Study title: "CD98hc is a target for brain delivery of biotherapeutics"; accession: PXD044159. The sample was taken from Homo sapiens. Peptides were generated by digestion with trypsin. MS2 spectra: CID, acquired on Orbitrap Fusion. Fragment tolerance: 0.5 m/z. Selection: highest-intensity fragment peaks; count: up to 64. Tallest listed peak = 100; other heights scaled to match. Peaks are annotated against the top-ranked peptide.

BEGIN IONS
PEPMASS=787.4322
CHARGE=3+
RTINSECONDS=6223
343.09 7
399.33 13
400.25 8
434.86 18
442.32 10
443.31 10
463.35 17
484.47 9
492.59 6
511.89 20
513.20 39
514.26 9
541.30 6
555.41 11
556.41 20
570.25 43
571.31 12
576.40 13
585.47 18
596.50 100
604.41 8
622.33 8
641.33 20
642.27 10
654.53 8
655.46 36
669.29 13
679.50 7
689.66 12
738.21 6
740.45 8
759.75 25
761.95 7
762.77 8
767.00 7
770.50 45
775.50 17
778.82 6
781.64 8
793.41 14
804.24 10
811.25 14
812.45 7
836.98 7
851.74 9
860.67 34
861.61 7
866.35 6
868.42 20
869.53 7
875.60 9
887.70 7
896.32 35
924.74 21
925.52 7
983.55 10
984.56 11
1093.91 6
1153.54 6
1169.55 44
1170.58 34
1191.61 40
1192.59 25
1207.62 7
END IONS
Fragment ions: 570.25 -> y6 or b4 | 513.20 -> y5 or b3 | 896.32 -> y20^2 or b18^2 | 860.67 -> b17^2 | 924.74 -> y21^2 or b19^2 | 868.42 -> b8 | 641.33 -> y7 or a5 | 434.86 -> b8^2 | 775.50 -> b15^2 | 811.25 -> y9 or y18^2 | 793.41 -> y9-H2O | 669.29 -> b5 | 399.33 -> b7^2 | 804.24 -> b16^2 | 740.45 -> b6 | 604.41 -> y13^2 | 869.53 -> b8 13C | 1207.62 -> y13 | 1153.54 -> b11
Peptide call: [TMT6plex]-GLP[Oxidation]GVAGAVGEP[Oxidation]GP[Oxidation]LGIAGPP[Oxidation]GAR, 0.35